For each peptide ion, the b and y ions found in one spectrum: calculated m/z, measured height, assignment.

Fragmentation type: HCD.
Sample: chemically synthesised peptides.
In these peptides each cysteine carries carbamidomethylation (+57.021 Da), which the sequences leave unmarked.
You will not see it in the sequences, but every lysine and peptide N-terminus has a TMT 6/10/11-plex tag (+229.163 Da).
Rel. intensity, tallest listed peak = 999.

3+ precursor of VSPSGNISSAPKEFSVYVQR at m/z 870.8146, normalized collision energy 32
175.119 519 y1
303.178 130 y2
329.239 999 b1
402.246 70 y3
416.271 809 b2
565.309 160 y4
600.355 90 b4
657.377 90 b5
664.378 60 y5
741.419 949 y10^2+
751.410 120 y6
771.420 450 b6
776.938 280 y11^2+
792.461 180 b12^2+
820.454 180 y12^2+
856.983 280 b13^2+
863.970 230 y13^2+
884.504 140 b7
898.478 200 y7
930.517 80 b14^2+
971.536 110 b8
974.033 110 b15^2+
977.533 40 y15^2+
1006.044 60 y16^2+
1023.567 180 b16^2+
1049.560 50 y17^2+
1058.568 120 b9
1098.087 420 y18^2+
1105.099 160 b17^2+
1129.605 180 b10
1141.603 559 y19^2+
1154.633 80 b18^2+
1218.662 150 b19^2+
1481.831 130 y10

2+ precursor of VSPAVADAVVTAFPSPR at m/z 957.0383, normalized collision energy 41
175.119 150 y1
272.172 250 y2
329.239 999 b1
359.204 40 y3
416.271 589 b2
456.257 420 y4
513.323 30 b3
584.361 400 b4
603.325 120 y5
674.362 120 y6
683.429 200 b5
754.466 70 b6
775.410 90 y7
869.493 240 b7
874.478 80 y8
940.530 210 b8
973.547 60 y9
1039.599 110 b9
1044.584 529 y10
1138.667 30 b10
1159.611 70 y11
1230.648 110 y12
1329.716 40 y13
1400.753 30 y14
1497.806 130 y15
1584.838 90 y16

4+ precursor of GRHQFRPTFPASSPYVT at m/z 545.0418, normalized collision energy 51
110.071 843 imm H
120.066 999 y1
219.134 189 y2
222.150 111 b2^2+
287.192 89 b1
290.679 111 b3^2+
354.709 67 b4^2+
403.898 67 b8^3+
428.243 78 b5^2+
443.293 266 b2
452.921 100 b9^3+
485.272 577 b10^3+
506.294 111 b6^2+
508.951 144 b11^3+
537.962 100 b12^3+
605.344 89 b8^2+
678.878 55 b9^2+
708.410 55 b4
727.404 89 b10^2+
806.439 67 b12^2+
855.479 89 b5